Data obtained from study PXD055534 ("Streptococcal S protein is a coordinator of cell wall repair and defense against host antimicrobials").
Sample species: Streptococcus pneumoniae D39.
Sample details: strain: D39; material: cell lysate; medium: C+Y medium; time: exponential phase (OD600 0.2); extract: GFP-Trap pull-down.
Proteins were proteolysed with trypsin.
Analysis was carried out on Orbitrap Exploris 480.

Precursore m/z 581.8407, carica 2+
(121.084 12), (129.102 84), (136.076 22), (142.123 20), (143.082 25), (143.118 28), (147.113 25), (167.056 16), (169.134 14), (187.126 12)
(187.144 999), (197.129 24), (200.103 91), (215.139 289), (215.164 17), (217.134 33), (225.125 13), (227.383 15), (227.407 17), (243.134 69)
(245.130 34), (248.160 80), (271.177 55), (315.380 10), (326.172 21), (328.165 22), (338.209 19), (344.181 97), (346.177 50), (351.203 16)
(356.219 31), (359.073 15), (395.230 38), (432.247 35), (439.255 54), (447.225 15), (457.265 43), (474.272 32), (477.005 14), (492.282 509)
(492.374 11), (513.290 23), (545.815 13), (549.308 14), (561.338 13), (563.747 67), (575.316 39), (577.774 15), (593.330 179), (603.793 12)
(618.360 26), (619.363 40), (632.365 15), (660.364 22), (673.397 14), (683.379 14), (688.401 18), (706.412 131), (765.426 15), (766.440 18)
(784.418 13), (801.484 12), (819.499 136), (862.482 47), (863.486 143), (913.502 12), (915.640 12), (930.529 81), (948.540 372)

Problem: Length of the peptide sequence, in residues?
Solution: 10 amino acid residues.

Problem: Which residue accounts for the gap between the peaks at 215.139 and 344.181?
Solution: The step is 129.042; glutamate (E) has residue mass 129.043 and matches it.

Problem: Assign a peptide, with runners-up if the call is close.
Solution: TIELLTPFTK (0.99)

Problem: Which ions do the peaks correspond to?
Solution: 187.144 a2; 492.282 y4; 948.540 y8; 215.139 b2; 593.330 y5; 819.499 y7; 706.412 y6; 344.181 b3; 129.102 y1-H2O; 930.529 y8-H2O; 248.160 y2; 243.134 int(IE); 439.255 b4-H2O; 346.177 int(TPF); 457.265 b4; 575.316 y5-H2O; 395.230 y3; 245.130 int(PF); 217.134 int(PF-CO); 474.272 y4-H2O; 356.219 int(IEL); 147.113 y1; 197.129 b2-H2O; 328.165 int(TPF-H2O); 326.172 b3-H2O; 338.209 int(IEL-H2O); 688.401 y6-H2O; 447.225 int(TPFT); 225.125 int(IE-H2O); 801.484 y7-H2O

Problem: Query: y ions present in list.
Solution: y1, y2, y3, y4, y5, y6, y7 and y8.

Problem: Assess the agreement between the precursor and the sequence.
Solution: With a calculated m/z of 581.8395, the error comes to +2.0 ppm.

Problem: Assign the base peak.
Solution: The peak at m/z 187.144 is assigned to a2, which represents the first 2 residues (TI), charge 1+, minus CO.

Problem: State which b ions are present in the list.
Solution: b2, b3 and b4.